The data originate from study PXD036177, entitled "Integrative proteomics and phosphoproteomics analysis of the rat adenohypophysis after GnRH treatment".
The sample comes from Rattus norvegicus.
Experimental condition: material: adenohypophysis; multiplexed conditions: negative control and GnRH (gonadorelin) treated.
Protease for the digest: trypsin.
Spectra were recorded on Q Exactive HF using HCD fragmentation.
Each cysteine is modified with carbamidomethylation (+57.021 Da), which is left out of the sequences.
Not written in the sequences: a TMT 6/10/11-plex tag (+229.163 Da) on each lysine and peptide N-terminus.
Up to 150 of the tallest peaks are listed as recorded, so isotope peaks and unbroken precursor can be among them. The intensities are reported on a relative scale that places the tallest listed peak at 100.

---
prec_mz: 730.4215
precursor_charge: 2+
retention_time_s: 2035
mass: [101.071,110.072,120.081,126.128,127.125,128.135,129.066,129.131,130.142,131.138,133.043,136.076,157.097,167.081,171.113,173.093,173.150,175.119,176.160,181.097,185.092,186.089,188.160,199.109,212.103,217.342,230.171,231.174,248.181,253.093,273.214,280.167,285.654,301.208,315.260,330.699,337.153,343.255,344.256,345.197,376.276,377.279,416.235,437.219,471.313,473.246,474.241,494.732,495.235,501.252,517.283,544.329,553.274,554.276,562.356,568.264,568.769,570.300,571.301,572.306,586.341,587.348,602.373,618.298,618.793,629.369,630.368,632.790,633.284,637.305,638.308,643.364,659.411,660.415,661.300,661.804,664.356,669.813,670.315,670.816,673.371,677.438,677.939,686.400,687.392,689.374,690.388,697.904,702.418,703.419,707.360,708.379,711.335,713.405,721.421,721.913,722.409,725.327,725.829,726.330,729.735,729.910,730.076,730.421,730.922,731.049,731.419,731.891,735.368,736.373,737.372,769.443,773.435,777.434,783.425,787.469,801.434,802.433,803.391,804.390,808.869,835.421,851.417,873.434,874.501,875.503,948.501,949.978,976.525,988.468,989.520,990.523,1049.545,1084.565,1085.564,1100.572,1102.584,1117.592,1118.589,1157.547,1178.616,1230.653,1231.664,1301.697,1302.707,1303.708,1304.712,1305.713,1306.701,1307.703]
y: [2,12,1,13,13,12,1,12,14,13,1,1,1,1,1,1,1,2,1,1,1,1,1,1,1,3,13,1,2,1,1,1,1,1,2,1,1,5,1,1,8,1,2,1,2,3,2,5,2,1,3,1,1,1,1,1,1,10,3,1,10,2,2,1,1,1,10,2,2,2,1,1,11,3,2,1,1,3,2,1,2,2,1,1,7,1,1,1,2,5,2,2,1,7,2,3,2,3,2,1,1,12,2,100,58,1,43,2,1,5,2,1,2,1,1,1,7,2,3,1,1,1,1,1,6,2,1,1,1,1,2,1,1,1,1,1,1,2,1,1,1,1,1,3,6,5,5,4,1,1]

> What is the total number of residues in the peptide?
It contains 8 residues.

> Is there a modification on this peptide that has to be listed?
No reportable modification.

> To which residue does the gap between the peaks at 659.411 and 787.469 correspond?
A residue mass of 128.059, that of glutamine (Q), matches the observed gap of 128.058.

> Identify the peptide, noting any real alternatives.
LQDSQPWK (0.99)

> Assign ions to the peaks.
mz,ion
101.071,imm Q
126.128,reporter
127.125,reporter
128.135,reporter
129.131,reporter
130.142,reporter
131.138,reporter
230.171,cleaved tag
231.174,cleaved tag M+1
315.260,a1
343.255,b1
344.256,b1 M+1
376.276,y1
377.279,y1 M+1
471.313,b2
562.356,y2
586.341,b3
587.348,b3 M+1
659.411,y3
660.415,y3 M+1
673.371,b4
721.421,prec-H2O++
721.913,prec-NH3++
722.409,prec-NH3++ M+1
730.421,prec++
730.922,prec++ M+1
731.419,prec++ M+2
773.435,a5
783.425,b5-H2O
787.469,y4
801.434,b5
802.433,b5 M+1
874.501,y5
875.503,y5 M+1
989.520,y6
990.523,y6 M+1
1084.565,b7
1085.564,b7 M+1
1117.592,y7
1118.589,y7 M+1

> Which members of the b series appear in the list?
b1, b2, b3, b4, b5 and b7.

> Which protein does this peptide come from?
Nucleoporin 205 (Nup205, A0A8I5ZJ67), residues 355 to 362.